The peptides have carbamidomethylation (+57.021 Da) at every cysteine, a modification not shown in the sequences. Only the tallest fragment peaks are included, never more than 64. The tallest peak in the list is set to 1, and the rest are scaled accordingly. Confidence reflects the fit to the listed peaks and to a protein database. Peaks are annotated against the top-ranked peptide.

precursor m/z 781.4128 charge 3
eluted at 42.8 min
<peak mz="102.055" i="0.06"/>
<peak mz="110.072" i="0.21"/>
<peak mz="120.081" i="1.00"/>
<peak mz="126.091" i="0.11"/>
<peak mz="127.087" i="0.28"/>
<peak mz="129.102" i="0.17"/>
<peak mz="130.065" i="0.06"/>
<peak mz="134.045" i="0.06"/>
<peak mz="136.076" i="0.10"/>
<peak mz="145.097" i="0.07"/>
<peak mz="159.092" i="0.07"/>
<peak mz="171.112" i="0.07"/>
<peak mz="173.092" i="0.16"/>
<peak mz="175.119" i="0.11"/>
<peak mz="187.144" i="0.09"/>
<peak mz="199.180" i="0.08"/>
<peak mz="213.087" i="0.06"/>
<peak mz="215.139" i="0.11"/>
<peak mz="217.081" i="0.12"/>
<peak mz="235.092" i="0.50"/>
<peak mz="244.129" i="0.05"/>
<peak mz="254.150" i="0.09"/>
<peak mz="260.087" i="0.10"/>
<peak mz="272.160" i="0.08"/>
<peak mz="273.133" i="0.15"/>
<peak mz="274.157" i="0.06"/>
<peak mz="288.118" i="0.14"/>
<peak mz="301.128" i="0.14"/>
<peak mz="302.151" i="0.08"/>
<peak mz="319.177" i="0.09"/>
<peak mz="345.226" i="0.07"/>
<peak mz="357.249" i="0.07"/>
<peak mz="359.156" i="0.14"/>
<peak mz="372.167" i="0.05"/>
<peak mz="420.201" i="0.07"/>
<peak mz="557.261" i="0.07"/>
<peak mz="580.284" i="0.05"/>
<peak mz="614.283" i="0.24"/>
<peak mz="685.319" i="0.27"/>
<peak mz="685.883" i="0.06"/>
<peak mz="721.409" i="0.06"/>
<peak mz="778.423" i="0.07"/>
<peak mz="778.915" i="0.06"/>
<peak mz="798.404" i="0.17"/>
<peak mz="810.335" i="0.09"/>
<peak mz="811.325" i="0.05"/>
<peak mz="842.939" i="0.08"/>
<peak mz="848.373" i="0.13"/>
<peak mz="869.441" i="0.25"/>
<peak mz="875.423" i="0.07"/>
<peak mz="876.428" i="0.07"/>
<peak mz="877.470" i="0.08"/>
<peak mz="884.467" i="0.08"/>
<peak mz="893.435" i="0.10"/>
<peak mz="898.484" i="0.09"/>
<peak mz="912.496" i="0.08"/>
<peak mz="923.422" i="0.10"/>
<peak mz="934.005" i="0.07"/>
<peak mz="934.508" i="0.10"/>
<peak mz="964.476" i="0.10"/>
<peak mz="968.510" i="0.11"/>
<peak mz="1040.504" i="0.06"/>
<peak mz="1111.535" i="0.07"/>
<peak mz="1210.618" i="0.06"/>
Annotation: 102.055 = Imm-E, 110.072 = Imm-H, 120.081 = Imm-F, 134.045 = y1, 187.144 = a2, 215.139 = b2, 217.081 = y2-H2O, 235.092 = y2, 244.129 = internal AAT, 254.150 = b3-H2O, 272.160 = b3, 288.118 = y3-H2O, 359.156 = y4-H2O, 898.484 = b16++, 934.005 = b17++, 934.508 = b17++ isotope
Proposed sequence: ITGLTK[Carbamyl]VFPIHTSVEEAVAATD
Estimated probability: 35%
Observed mass: 2341.217 Da

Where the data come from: The sample originates from Streptomyces coelicolor. Recorded for this sample: strain: M145; material: mycelium cells; medium: TSB with 50 mM glucose; time: log phase, 2 days. Proteins were cut into peptides with trypsin. Mass spectrometer: Q Exactive HF-X. Fragmentation method: HCD.